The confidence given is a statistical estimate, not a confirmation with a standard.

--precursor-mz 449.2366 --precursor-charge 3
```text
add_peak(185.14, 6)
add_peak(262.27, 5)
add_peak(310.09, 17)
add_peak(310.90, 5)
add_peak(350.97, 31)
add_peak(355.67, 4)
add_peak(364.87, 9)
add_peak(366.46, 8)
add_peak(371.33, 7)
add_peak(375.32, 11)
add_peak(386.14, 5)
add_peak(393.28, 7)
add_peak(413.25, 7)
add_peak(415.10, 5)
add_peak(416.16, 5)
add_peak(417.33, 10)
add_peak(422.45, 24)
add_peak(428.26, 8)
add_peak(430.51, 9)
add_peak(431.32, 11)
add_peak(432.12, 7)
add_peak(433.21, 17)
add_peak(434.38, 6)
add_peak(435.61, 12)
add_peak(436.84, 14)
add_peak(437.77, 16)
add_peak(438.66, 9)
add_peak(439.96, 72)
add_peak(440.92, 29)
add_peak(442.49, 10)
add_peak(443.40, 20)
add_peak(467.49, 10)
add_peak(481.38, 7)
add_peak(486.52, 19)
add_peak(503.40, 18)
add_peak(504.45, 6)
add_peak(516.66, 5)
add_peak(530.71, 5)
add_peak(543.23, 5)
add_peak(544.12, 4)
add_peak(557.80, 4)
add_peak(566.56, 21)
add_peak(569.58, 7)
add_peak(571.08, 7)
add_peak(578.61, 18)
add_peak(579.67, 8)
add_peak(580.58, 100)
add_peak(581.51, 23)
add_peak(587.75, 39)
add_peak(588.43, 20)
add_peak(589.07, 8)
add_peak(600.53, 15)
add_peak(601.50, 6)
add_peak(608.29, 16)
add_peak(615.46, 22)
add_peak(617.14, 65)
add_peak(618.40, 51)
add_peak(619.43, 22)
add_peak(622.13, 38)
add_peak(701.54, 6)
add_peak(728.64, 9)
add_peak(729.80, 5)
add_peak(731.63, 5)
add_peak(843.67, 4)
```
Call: LTRDELDQLDK (prob. 0.99)
Modified residues: none
Calculated mass: 1344.6885 Da
Precursor mass error: -0.4 ppm
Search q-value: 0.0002
Order taken from the database: D4-E5
Assignments: 262.27 -> y2+, 375.32 -> y3+, 503.40 -> y4+, 618.40 -> y5+, 310.09 -> y5++, 731.63 -> y6+, 366.46 -> y6++, 566.56 -> y9++, 617.14 -> y10++, 371.33 -> b3+, 615.46 -> b5+, 728.64 -> b6+, 364.87 -> b6++, 843.67 -> b7+, 600.53 -> b10++, 486.52 -> b8++ or b4+, 443.40 -> p-H2O+++, 504.45 -> y4+ isotope, 619.43 -> y5+ isotope, 729.80 -> b6+ isotope

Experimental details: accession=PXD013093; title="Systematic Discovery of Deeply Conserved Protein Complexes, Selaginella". Source organism: Selaginella moellendorffii. Conditions of this sample: run type: fraction series; material: green tissue; extract: native protein extract, size exclusion chromatography; fraction: SEC fraction 06. Digest: trypsin. Recorded on Orbitrap Fusion Lumos. Fragment tolerance: 0.5 m/z.